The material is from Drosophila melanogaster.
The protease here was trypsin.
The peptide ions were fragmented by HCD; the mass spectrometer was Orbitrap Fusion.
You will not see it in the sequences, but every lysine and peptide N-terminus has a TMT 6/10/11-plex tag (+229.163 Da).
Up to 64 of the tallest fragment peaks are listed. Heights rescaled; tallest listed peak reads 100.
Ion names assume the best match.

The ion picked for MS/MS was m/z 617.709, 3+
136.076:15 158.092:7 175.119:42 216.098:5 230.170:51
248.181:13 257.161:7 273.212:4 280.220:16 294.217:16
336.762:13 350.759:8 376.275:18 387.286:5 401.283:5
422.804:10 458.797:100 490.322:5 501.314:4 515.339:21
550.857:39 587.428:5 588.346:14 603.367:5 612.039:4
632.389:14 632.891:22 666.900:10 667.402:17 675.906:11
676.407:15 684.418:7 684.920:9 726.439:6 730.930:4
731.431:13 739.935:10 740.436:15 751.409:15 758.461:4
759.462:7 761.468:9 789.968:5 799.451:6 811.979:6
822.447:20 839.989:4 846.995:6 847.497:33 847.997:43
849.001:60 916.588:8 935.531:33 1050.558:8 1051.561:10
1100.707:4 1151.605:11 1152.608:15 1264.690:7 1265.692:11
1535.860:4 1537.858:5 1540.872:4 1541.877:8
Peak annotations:
y1 +R 175.119
y4 +QVV 501.314
y5 +S 588.346
y6 +Y 751.409
y7 +A 822.447
y8 +I 935.531
y9 +D 1050.558
y10 +T 1151.605
y11 +I 1264.690
b1 +K 587.428
b1++ 294.217
b2++ +I 350.759
b3++ +T 401.283
b4 +D 916.588
b4++ 458.797
b5++ +I 515.339
b6 +A 1100.707
b6++ 550.857
b7++ +Y 632.389
b8++ +S 675.906
b9++ +Q 739.935
y1-NH3 158.092
y2-NH3 257.161
b8-H2O++ 666.900
b9-H2O++ 730.930
p-NH3+++ 612.039
int. SQ 216.098
imm(Y) 136.076
tag ion 230.170
b8++ isotope 676.407
b9++ isotope 740.436
y9 isotope 1051.561
y10 isotope 1152.608
Sequences that fit:
  KITDIAYSQVVR [99%]
PTMs: only the fixed ones | Calculated mass: 1850.1031 Da | Bond coverage: 10 of 11 | Organism: Drosophila melanogaster | Precursor neutral mass: 1850.105 Da | Order taken from the database: none